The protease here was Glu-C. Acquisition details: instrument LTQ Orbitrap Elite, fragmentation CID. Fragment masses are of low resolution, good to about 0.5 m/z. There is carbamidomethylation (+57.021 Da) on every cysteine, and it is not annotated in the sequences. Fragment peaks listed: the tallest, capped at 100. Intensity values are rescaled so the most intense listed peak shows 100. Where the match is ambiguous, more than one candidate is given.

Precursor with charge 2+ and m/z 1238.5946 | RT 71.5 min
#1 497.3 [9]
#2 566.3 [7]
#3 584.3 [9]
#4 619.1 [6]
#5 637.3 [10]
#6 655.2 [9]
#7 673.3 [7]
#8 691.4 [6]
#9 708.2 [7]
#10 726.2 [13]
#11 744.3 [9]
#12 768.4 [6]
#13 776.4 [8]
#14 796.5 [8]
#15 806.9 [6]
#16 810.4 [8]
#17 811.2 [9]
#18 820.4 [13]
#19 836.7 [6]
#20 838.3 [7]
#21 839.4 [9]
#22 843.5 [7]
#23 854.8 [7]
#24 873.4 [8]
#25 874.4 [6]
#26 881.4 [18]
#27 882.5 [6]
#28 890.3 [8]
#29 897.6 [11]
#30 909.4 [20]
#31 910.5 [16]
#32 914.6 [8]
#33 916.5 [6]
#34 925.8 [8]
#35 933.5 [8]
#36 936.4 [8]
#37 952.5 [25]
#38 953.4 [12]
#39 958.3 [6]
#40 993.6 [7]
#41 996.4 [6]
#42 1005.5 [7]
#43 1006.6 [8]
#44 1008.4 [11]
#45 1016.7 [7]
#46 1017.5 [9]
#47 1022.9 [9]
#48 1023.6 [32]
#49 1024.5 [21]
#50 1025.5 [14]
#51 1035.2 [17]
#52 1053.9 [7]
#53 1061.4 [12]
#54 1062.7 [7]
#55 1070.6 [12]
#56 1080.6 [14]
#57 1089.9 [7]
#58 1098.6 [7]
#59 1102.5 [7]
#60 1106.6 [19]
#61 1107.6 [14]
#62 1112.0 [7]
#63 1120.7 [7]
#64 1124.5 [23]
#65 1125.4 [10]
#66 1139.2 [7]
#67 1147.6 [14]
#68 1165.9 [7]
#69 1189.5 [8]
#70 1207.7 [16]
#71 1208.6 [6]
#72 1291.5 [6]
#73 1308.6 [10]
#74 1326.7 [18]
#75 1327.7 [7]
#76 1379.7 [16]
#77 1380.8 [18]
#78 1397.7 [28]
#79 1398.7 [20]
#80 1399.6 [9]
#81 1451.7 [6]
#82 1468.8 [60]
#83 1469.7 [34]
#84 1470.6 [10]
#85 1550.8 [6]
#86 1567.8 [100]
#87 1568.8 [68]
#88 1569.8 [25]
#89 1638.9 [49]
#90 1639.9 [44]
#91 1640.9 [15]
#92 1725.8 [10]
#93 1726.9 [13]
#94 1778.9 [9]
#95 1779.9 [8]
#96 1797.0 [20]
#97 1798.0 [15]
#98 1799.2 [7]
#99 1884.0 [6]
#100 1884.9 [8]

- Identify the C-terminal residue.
  E = glutamate.

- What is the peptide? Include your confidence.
  INTTHDQAAATTTAAVASASTTATAE (prob. 99%)

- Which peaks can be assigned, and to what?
  838.3,y9
909.4,y10
810.4,b7
881.4,b8
952.5,b9
1023.6,b10
1124.5,b11
1326.7,b13
1397.7,b14
1468.8,b15
1567.8,b16
1638.9,b17
1725.8,b18
1797.0,b19
1884.0,b20
820.4,y9-H2O
1005.5,b10-H2O
1006.6,b10-NH3
1106.6,b11-H2O
1207.7,b12-H2O
1308.6,b13-H2O
1379.7,b14-H2O
1451.7,b15-NH3
1550.8,b16-NH3
1778.9,b19-H2O
882.5,b8 13C
953.4,b9 13C
1024.5,b10 13C
1125.4,b11 13C
1327.7,b13 13C
1398.7,b14 13C
1469.7,b15 13C
1568.8,b16 13C
1639.9,b17 13C
1726.9,b18 13C
1798.0,b19 13C
1884.9,b20 13C

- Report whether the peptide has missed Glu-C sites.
  None present.

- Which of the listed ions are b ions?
  b7, b8, b9, b10, b11, b13, b14, b15, b16, b17, b18, b19 and b20.

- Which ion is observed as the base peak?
  The peak at m/z 1567.8 is b16: the first 16 residues (INTTHDQAAATTTAAV), charge 1+.